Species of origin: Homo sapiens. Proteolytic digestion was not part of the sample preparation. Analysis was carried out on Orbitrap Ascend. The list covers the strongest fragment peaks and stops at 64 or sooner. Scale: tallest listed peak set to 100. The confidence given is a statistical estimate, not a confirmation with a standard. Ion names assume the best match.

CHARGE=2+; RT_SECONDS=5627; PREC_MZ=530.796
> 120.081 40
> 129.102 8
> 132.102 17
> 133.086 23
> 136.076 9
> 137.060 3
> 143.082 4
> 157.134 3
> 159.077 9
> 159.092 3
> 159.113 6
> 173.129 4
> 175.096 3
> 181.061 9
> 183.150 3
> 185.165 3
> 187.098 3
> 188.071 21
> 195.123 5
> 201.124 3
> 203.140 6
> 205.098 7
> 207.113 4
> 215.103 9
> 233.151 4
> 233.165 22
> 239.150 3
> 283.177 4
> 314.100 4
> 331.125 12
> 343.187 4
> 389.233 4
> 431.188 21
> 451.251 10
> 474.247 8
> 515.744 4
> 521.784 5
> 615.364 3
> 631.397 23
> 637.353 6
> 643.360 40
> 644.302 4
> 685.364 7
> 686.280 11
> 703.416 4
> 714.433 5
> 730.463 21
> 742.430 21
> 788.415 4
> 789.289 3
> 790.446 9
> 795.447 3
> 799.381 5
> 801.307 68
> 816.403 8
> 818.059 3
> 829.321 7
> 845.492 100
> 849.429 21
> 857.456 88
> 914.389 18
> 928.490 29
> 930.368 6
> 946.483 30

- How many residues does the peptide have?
  9 residues long.

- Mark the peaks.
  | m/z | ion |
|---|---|
| 132.10 | y1 |
| 631.40 | y5 |
| 730.46 | y6 |
| 845.49 | y7 |
| 331.13 | b3 |
| 685.36 | b6 |
| 343.19 | b6^2+ |
| 816.40 | b7 |
| 314.10 | b3-NH3 |
| 799.38 | b7-NH3 |

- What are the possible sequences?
  SQDVVRMLL
Reliability: very high
Close rivals: none

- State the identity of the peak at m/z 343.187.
  m/z: 343.187 | Ion: b6^2+ | Description: the first 6 residues (SQDVVR), charge 2+